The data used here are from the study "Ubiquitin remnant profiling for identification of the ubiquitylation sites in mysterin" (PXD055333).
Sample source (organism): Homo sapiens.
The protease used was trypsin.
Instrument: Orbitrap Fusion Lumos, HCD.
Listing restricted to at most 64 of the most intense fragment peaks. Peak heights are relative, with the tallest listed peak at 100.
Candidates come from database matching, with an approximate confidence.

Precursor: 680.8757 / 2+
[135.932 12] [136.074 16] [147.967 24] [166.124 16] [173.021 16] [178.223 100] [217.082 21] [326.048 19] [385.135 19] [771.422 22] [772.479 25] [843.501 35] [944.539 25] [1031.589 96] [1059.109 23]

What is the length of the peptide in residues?
11 residues.

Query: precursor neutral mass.
Using (m/z − 1.00728) × 2, the mass is 1359.737 Da.

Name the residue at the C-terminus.
That is arginine (R).

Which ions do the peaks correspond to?
y5 772.479; y6 843.501; y7 944.539; y8 1031.589; b2 217.082

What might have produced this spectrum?
- TDISTALK(+114.04)EIR 99%

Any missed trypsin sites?
There are none.

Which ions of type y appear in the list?
y5, y6, y7 and y8.

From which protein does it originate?
Neurofilament medium polypeptide (NEFM, P07197), residues 264 to 274.